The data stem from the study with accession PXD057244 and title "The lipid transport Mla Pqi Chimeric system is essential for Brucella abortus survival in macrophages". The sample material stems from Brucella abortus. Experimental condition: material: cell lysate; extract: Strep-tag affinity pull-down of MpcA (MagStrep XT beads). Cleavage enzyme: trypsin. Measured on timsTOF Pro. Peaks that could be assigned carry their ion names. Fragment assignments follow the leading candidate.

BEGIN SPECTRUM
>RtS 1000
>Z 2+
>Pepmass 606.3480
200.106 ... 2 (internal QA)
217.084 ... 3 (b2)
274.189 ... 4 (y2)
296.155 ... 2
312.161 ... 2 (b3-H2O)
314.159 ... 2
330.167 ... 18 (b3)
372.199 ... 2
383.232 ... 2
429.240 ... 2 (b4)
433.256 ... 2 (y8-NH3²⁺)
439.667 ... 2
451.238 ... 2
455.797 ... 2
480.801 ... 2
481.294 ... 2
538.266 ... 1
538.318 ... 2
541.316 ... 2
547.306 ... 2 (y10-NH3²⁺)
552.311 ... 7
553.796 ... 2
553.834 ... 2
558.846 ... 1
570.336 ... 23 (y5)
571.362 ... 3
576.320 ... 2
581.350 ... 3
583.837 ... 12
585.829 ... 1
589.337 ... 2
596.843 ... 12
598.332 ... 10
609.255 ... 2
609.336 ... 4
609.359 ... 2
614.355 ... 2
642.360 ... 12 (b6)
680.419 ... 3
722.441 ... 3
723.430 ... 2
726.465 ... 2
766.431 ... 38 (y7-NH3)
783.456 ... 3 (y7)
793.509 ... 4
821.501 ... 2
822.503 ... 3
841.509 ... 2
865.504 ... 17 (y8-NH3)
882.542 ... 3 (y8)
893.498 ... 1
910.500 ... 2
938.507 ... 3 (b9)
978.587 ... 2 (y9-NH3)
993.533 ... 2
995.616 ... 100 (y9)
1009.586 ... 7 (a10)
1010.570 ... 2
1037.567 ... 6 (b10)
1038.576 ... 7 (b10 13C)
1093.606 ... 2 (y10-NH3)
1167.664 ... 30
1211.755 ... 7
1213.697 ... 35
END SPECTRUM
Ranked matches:
* TDLVGRPQAVR, confident, 99%
Molecular formula: C51H90N18O16; Calculated mass: 1210.6782 Da; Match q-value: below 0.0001; Protein: Leucine--tRNA ligase (leuS, Q57B80); Residues: 415-425; Taxon: Brucella abortus; Neutral mass: 1210.681 Da